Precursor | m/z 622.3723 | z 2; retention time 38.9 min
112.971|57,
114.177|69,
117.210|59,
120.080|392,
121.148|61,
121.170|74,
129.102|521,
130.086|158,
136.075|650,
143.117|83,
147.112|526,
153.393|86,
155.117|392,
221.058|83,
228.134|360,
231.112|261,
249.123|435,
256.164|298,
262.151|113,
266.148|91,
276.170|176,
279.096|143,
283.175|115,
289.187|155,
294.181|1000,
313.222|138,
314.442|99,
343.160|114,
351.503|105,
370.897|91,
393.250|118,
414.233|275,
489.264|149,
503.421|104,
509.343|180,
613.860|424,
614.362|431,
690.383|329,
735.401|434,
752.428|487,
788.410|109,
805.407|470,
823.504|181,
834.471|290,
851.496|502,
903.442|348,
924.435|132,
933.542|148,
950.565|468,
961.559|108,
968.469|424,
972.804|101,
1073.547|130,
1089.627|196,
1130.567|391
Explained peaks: 120.080 (F immonium), 129.102 (y1-H2O), 130.086 (y1-NH3), 147.112 (y1), 155.117 (b1), 266.148 (b3-NH3), 276.170 (y2-H2O), 283.175 (b3), 294.181 (y2), 343.160 (ENV internal), 393.250 (y3), 509.343 (b5), 613.860 (precursor-NH3++), 614.362 (precursor-NH3++ iso1), 735.401 (y6), 752.428 (b7), 823.504 (a8), 834.471 (b8-NH3), 851.496 (b8), 933.542 (b9-NH3), 950.565 (b9), 1089.627 (y10)
Peptide: (+26)-KGALLENVVFK (prob. 90%)
Modified residues: an acetaldehyde adduct on the N-terminus
Cleavages seen: 7 of 10
Source protein: Phosphoenolpyruvate carboxykinase (ATP) (pckA, A5FK68)
Taxon: Flavobacterium johnsoniae
Neutral mass: 1242.730 Da
Residues whose order the peaks leave open: G2-A3, E6-N7

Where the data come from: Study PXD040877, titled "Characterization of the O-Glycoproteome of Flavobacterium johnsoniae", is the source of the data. Sample species: Flavobacterium johnsoniae UW101. Recorded for this sample: strain: UW101; extract: SDS-PAGE gel bands, trypsin digest. Enzyme used for proteolysis: trypsin. The experiment used Orbitrap Fusion Lumos as its mass spectrometer.